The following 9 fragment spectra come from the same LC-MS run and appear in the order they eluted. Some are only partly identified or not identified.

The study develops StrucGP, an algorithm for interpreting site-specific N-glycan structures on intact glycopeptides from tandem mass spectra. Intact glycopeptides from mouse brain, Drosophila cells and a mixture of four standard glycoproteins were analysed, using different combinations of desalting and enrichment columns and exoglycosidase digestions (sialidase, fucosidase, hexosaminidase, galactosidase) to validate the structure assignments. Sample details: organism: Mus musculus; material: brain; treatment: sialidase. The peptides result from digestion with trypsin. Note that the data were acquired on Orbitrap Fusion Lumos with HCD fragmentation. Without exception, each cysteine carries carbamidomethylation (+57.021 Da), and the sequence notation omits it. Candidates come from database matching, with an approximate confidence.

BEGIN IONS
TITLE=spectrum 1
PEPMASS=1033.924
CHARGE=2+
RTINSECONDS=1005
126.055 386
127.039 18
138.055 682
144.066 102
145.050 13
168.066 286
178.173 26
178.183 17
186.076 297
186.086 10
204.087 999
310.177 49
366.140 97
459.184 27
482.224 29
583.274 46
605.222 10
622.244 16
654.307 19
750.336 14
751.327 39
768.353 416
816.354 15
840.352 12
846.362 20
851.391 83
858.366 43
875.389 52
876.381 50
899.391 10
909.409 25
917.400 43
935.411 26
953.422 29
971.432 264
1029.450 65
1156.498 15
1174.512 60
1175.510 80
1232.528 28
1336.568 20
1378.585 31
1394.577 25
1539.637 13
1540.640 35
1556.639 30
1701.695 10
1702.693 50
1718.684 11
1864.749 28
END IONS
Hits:
1. N[+1298.4760]ATGDYK [probable, 90%]
Annotation: 138.055 (oxonium HexNAc fragment); 144.066 (oxonium HexNAc fragment); 168.066 (oxonium HexNAc-2H2O); 186.076 (oxonium HexNAc-H2O); 186.086 (b(2)); 204.087 (oxonium HexNAc); 310.177 (y(2)); 366.140 (oxonium HexHexNAc); 459.184 (b(5)); 482.224 (y(4)); 583.274 (y(5)); 605.222 (b(6)-NH3); 622.244 (b(6)); 654.307 (y(6)); 768.353 (Y0); 971.432 (Y1); 1174.512 (Y2); 1175.510 (Y2 isotope); 1336.568 (Y3)

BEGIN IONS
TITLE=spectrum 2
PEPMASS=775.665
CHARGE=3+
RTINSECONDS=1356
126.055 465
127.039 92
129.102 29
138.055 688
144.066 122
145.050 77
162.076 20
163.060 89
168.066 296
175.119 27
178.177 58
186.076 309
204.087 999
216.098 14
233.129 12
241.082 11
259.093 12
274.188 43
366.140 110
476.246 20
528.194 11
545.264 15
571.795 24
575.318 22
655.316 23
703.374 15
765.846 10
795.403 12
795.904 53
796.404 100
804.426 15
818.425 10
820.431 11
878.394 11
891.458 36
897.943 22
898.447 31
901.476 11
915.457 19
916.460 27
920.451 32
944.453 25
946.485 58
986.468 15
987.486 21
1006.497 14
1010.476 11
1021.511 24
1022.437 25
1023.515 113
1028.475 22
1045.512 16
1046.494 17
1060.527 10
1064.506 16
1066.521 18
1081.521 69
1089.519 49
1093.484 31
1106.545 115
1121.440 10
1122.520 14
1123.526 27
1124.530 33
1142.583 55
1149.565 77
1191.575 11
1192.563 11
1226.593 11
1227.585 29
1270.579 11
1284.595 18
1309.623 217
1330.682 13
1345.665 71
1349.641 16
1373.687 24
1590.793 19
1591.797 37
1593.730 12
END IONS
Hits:
1. TN[+1216.4229]STQVSDVR picked at isotope +2 [probable, 90%]
Annotation: 138.055 (oxonium HexNAc fragment); 144.066 (oxonium HexNAc fragment); 168.066 (oxonium HexNAc-2H2O); 175.119 (y(1)); 186.076 (oxonium HexNAc-H2O); 204.087 (oxonium HexNAc); 216.098 (b(2)); 274.188 (y(2)); 366.140 (oxonium HexHexNAc); 476.246 (y(4)); 528.194 (oxonium Hex2HexNAc); 575.318 (y(5)); 655.316 (Y1^2); 703.374 (y(6)); 804.426 (y(7)); 891.458 (y(8)); 987.486 (y(9)-H2O); 1106.545 (Y0); 1309.623 (Y1)

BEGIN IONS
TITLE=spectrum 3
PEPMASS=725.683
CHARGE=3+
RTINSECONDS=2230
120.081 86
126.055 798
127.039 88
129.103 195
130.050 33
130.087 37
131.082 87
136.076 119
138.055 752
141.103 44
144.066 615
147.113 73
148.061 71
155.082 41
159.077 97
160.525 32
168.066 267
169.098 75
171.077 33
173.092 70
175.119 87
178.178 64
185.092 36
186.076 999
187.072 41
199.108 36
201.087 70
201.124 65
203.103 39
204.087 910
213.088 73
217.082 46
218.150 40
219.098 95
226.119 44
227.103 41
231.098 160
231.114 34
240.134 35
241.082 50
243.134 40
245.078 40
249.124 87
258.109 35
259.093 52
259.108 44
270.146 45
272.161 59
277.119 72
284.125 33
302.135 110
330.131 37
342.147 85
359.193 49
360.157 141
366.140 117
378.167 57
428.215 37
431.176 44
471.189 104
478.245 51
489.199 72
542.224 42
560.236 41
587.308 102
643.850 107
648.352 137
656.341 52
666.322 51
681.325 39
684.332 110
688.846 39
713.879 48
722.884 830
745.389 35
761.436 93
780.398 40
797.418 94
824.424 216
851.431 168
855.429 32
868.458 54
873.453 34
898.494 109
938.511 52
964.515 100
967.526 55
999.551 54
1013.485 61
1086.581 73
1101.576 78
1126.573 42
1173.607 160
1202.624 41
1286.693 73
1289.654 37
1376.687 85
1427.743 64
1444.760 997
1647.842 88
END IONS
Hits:
1. SAISSTHIAVTMAR and O-linked sugar of composition HexNAc2Hex2 (+730.264 Da), position not fixed by the fragments [probable, 90%]
Annotation: 131.082 (a(2)); 138.055 (oxonium HexNAc fragment); 144.066 (oxonium HexNAc fragment); 159.077 (b(2)); 168.066 (oxonium HexNAc-2H2O); 175.119 (y(1)); 186.076 (oxonium HexNAc-H2O); 201.124 (internal IS); 204.087 (oxonium HexNAc); 231.114 (y(4)-NH3^2); 272.161 (b(3)); 359.193 (b(4)); 366.140 (oxonium HexHexNAc); 428.215 (b(5)-H2O); 478.245 (y(4)); 587.308 (y(11)^2); 643.850 (y(12)^2); 648.352 (y(6)); 656.341 (a(7)); 666.322 (b(7)-H2O); 684.332 (b(7)); 722.884 (Y0^2); 761.436 (y(7)); 797.418 (b(8)); 824.424 (Y1^2); 868.458 (b(9)); 898.494 (y(8)); 967.526 (b(10)); 999.551 (y(9)); 1086.581 (y(10)); 1173.607 (y(11)); 1286.693 (y(12)); 1444.760 (Y0); 1647.842 (Y1)

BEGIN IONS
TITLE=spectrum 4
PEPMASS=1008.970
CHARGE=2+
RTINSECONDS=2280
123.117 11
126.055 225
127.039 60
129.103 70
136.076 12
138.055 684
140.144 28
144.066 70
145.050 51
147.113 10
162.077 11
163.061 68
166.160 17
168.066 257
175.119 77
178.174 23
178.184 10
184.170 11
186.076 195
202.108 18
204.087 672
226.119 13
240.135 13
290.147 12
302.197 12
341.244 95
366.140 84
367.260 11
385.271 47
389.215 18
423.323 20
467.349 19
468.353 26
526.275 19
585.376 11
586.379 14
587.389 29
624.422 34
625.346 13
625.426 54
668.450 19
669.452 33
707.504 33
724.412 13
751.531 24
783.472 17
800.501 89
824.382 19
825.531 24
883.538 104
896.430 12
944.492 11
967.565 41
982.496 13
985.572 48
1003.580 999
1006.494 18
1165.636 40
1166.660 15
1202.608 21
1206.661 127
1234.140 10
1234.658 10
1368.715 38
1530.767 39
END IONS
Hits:
1. N[+1216.4229]VTVVLR [probable, 90%]
Annotation: 138.055 (oxonium HexNAc fragment); 144.066 (oxonium HexNAc fragment); 168.066 (oxonium HexNAc-2H2O); 175.119 (y(1)); 186.076 (oxonium HexNAc-H2O); 204.087 (oxonium HexNAc); 366.140 (oxonium HexHexNAc); 587.389 (y(5)); 668.450 (y(6)-H2O); 800.501 (Y0); 1003.580 (Y1); 1206.661 (Y2); 1368.715 (Y3); 1530.767 (Y4)

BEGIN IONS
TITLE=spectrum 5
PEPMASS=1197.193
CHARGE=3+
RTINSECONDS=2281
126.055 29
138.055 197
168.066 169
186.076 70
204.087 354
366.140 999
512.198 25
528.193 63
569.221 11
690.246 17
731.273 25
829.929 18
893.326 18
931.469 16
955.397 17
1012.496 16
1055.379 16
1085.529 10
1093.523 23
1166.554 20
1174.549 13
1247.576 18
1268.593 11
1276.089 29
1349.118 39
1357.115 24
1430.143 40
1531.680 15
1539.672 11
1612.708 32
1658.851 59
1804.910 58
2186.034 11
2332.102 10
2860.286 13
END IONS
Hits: none found

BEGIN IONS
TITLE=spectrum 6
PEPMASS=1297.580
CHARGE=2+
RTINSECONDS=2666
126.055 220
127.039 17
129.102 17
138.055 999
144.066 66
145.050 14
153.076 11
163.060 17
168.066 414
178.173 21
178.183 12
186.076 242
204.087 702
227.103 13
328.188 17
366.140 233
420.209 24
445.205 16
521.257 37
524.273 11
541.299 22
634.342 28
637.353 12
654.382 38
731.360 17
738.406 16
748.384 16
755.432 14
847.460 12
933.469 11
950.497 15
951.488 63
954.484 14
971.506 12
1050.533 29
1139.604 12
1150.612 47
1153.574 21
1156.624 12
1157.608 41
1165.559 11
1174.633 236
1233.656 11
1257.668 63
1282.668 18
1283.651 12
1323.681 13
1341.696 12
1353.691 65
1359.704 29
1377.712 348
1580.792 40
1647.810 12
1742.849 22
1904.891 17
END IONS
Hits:
1. IVDVNLTSEGK with an N-glycan of about 1420 Da, composition not settled [probable, 90%]
Annotation: 129.102 (y(1)-H2O); 138.055 (oxonium HexNAc fragment); 144.066 (oxonium HexNAc fragment); 168.066 (oxonium HexNAc-2H2O); 186.076 (oxonium HexNAc-H2O); 204.087 (oxonium HexNAc); 328.188 (b(3)); 366.140 (oxonium HexHexNAc); 420.209 (y(4)); 521.257 (y(5)); 524.273 (b(5)-NH3); 541.299 (b(5)); 634.342 (y(6)); 637.353 (b(6)-NH3); 654.382 (b(6)); 731.360 (y(7)-NH3); 738.406 (b(7)-NH3); 748.384 (y(7)); 755.432 (b(7)); 847.460 (y(8)); 954.484 (b(9)-NH3); 971.506 (b(9)); 1174.633 (Y0); 1377.712 (Y1); 1580.792 (Y2); 1742.849 (Y3); 1904.891 (Y4)

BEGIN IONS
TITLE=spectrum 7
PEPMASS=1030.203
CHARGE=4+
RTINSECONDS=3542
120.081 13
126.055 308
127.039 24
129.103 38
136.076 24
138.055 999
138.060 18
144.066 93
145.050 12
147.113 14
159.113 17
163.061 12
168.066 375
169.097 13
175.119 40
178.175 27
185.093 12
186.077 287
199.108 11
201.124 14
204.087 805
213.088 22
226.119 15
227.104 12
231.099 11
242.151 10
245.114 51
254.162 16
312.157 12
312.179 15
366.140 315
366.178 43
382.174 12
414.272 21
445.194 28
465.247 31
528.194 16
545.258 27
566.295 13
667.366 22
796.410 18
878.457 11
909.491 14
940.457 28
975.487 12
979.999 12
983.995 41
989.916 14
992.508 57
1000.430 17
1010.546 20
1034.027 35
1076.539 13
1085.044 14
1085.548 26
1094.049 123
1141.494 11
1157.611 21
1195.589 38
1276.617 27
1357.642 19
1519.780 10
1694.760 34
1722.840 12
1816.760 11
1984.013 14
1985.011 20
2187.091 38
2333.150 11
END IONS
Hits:
1. VEHVTFN[+2133.7717]FTLENQIHR [probable, 90%]
Annotation: 120.081 (immonium F); 138.055 (oxonium HexNAc fragment); 144.066 (oxonium HexNAc fragment); 168.066 (oxonium HexNAc-2H2O); 175.119 (y(1)); 186.077 (oxonium HexNAc-H2O); 201.124 (a(2)); 204.087 (oxonium HexNAc); 242.151 (internal QI); 312.179 (y(2)); 366.140 (oxonium HexHexNAc); 366.178 (b(3)); 465.247 (b(4)); 528.194 (oxonium Hex2HexNAc); 566.295 (b(5)); 667.366 (y(5)); 796.410 (y(6)); 878.457 (y(14)^2); 909.491 (y(7)); 1010.546 (y(8)); 1094.049 (Y1^2); 1157.611 (y(9)); 1195.589 (Y2^2); 1276.617 (Y3^2); 1357.642 (Y4^2); 1519.780 (y(12)); 1984.013 (Y0); 1985.011 (Y0 isotope); 2187.091 (Y1); 2333.150 (Y1+Fuc)

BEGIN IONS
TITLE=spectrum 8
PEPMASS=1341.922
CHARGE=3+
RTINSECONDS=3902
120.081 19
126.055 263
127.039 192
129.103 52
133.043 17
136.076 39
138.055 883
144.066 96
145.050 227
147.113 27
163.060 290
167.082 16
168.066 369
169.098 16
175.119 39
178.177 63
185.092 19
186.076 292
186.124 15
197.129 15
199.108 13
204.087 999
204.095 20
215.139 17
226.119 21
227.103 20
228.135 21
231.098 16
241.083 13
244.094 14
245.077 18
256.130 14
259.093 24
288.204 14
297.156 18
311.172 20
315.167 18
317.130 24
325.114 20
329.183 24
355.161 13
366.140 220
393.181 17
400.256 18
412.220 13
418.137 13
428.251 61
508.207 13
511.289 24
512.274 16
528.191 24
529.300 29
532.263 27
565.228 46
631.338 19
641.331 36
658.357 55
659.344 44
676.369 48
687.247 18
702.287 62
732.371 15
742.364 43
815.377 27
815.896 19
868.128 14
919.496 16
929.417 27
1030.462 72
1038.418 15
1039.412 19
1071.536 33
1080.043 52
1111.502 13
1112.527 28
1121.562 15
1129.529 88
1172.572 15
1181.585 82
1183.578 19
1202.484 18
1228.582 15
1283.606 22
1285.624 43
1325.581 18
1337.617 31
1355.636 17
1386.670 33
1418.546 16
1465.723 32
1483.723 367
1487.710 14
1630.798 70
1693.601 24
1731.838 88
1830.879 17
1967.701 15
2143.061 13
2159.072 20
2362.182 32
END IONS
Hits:
1. LTNVTFPTGVVTNLHGDMDK with an N-glycan of about 1865 Da, composition not settled [probable, 90%]
Annotation: 120.081 (immonium F); 129.103 (y(1)-H2O); 138.055 (oxonium HexNAc fragment); 144.066 (oxonium HexNAc fragment); 147.113 (y(1)); 168.066 (oxonium HexNAc-2H2O); 186.076 (oxonium HexNAc-H2O); 197.129 (b(2)-H2O); 199.108 (internal PT); 204.087 (oxonium HexNAc); 215.139 (b(2)); 228.135 (internal NL); 256.130 (internal PTG); 297.156 (internal TNV-H2O); 311.172 (b(3)-H2O); 315.167 (internal TNV); 329.183 (b(3)); 366.140 (oxonium HexHexNAc); 393.181 (y(3)); 400.256 (a(4)); 428.251 (b(4)); 508.207 (y(4)); 511.289 (b(5)-H2O); 512.274 (b(5)-NH3); 528.191 (oxonium Hex2HexNAc); 529.300 (b(5)); 565.228 (y(5)); 658.357 (b(6)-H2O); 659.344 (b(6)-NH3); 676.369 (b(6)); 702.287 (y(6)); 742.364 (y(14)^2); 815.377 (y(7)); 815.896 (y(15)^2); 929.417 (y(8)); 1030.462 (y(9)); 1080.043 (Y0^2); 1129.529 (y(10)); 1181.585 (Y1^2); 1285.624 (y(12)); 1386.670 (y(13)); 1465.723 (y(14)-H2O); 1483.723 (y(14)); 1630.798 (y(15)); 1731.838 (y(16)); 2159.072 (Y0); 2362.182 (Y1)

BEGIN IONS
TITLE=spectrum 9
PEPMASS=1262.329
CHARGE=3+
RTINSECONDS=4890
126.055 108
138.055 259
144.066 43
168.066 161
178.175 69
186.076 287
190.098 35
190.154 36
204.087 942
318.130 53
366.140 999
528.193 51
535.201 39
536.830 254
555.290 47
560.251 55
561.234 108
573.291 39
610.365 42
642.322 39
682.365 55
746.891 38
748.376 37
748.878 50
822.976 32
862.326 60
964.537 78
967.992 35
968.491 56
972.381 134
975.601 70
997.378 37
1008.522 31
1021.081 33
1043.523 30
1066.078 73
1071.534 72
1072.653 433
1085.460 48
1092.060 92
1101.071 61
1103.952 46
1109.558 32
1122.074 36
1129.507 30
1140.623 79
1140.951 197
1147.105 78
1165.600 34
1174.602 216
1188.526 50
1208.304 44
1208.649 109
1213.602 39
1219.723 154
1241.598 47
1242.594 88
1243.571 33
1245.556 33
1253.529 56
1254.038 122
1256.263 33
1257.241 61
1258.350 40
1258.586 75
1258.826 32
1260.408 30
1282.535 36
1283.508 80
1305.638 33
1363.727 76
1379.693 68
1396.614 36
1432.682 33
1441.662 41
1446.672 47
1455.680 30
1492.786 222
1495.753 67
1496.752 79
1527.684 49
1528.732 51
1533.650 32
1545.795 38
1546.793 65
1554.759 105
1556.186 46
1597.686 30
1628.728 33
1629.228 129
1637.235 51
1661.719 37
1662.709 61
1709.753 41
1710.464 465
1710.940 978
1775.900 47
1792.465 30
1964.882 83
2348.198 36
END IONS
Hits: unidentified